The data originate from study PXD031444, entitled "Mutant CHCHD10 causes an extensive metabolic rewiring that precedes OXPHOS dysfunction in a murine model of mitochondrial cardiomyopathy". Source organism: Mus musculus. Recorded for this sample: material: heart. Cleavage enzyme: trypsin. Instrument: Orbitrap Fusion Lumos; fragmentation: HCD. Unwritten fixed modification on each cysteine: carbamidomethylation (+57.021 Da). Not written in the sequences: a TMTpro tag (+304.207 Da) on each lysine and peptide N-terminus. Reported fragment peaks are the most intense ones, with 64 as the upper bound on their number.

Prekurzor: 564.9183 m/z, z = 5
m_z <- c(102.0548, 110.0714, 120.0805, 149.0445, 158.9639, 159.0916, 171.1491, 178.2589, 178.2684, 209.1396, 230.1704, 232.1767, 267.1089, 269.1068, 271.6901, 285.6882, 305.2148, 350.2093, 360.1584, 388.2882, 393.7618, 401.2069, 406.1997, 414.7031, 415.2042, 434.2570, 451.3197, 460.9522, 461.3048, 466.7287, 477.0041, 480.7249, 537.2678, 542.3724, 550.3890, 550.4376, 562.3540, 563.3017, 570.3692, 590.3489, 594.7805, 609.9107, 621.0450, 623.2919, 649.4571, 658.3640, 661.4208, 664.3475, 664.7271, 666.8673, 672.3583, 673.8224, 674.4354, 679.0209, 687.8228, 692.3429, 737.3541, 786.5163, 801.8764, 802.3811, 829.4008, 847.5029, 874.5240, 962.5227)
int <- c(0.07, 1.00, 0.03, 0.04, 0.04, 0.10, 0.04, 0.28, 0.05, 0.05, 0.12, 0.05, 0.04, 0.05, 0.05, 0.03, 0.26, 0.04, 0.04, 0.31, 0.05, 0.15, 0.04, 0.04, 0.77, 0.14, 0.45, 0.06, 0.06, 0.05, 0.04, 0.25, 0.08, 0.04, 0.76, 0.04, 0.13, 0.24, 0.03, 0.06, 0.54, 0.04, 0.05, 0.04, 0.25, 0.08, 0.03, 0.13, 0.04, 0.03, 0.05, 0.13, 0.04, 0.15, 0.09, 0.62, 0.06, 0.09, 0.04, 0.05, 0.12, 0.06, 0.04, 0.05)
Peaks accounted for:
| m/z | ion |
|---|---|
| 451.3197 | y1 |
| 550.3890 | y2 |
| 649.4571 | y3 |
| 786.5163 | y4 |
| 393.7618 | y4²⁺ |
| 609.9107 | y5²⁺ |
| 674.4354 | y6²⁺ |
| 874.5240 | y9²⁺ |
| 621.0450 | y10³⁺ |
| 664.7271 | y11³⁺ |
| 434.2570 | b1 |
| 563.3017 | b2 |
| 692.3429 | b3 |
| 829.4008 | b4 |
| 415.2042 | b4²⁺ |
| 480.7249 | b5²⁺ |
| 537.2678 | b6²⁺ |
| 594.7805 | b7²⁺ |
| 687.8228 | b8²⁺ |
| 737.3541 | b9²⁺ |
| 801.8764 | b10²⁺ |
| 679.0209 | b11³⁺ |
| 406.1997 | b4-H2O²⁺ |
| 664.3475 | a3 |
| 267.1089 | internal EH |
| 269.1068 | internal HM |
| 360.1584 | internal MID |
| 542.3724 | internal KH-CO |
| 562.3540 | internal EK |
| 570.3692 | internal KH |
| 661.4208 | internal VEK |
| 847.5029 | internal WVEK |
| 102.0548 | Imm-E |
| 110.0714 | Imm-H |
| 159.0916 | Imm-W |
| 305.2148 | intact tag |
| 802.3811 | b10²⁺ isotope |
Sequence: EEEHMIDWVEKHVVK
Posterior probability: 0.99
Modifications: only the fixed ones; Chemical formula: C109[13C]21H205N25[15N]6O35S; Calculated mass: 2819.5462 Da; Precursor error: +3.2 ppm; Intensity explained: 78%; Bond coverage: 14 of 14; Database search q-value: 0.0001; Taxon: Mus musculus; Measured neutral mass: 2819.555 Da; Order taken from the database: none